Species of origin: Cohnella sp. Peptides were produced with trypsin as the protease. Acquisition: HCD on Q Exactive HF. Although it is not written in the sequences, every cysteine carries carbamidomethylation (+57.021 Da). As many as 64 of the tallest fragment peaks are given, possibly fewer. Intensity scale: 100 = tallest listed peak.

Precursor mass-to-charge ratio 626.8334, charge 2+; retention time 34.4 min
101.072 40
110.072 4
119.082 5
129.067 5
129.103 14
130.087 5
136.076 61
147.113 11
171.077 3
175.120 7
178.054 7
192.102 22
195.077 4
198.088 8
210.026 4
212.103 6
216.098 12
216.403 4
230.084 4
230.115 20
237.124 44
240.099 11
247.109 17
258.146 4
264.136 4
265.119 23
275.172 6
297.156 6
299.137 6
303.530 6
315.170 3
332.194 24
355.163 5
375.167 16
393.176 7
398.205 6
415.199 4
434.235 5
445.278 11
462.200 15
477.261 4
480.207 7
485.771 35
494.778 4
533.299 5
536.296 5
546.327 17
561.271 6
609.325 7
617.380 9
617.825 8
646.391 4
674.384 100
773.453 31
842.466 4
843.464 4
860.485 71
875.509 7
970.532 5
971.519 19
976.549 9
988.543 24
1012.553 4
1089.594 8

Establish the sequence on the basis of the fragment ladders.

The neutral mass calculated from the precursor m/z 626.8334 and charge 2+ is 1251.652 Da.

y-ion series, C-terminus onward, starting at 19.018 (water plus a proton):
y1 147.113: +128.095 = K
y2 275.172: +128.059 = Q
y3 332.194: +57.022 = G
y4 445.278: +113.084 = L/I
y5 546.327: +101.049 = T
y 674.384: +128.057 = a gap that fits Q, or A + G (order open)
y 773.453: +99.069 = V
y 860.485: +87.032 = S
y 988.543: +128.058 = Q
y 1089.594: +101.051 = T
The gap from the last y ion to the whole peptide (MH+) is 163.07, which corresponds to Y

From a start of one proton (1.007), the b ions read from the N-terminal end:
b2 265.119: +264.112 = a gap that fits T + Y (order open)
b3 393.176: +128.057 = Q
b4 480.207: +87.031 = S

Sequence with mass gaps: YTQSV[128.057 Da]TLGQK. L = Leu or Ile.

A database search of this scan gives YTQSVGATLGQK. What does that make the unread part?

128.057 = GA (calculated 128.059)
Its calculated mass is 1251.646 Da, and the precursor gives 1251.652.

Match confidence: 99%
Peak identities: 674.384 is y7, 860.485 is y9, 136.076 is imm. Y, 237.124 is a2, 101.072 is imm. Q, 485.771 is y10-H2O²⁺, 773.453 is y8, 332.194 is y3, 988.543 is y10, 265.119 is b2, 230.115 is int. TQ, 971.519 is y10-NH3, 546.327 is y5, 247.109 is b2-H2O, 375.167 is b3-H2O, 462.200 is b4-H2O, 129.103 is y1-H2O, 216.098 is int. QS, 147.113 is y1, 445.278 is y4, 617.825 is precursor-H2O²⁺, 1089.594 is y11, 198.088 is int. QS-H2O, 480.207 is b4, 393.176 is b3, 561.271 is b5-H2O, 212.103 is int. TQ-H2O, 275.172 is y2, 130.087 is y1-NH3, 536.296 is y11-H2O²⁺, 970.532 is y10-H2O, 129.067 is int. GA, 494.778 is y10²⁺, 843.464 is y9-NH3, 258.146 is y2-NH3, 315.170 is y3-NH3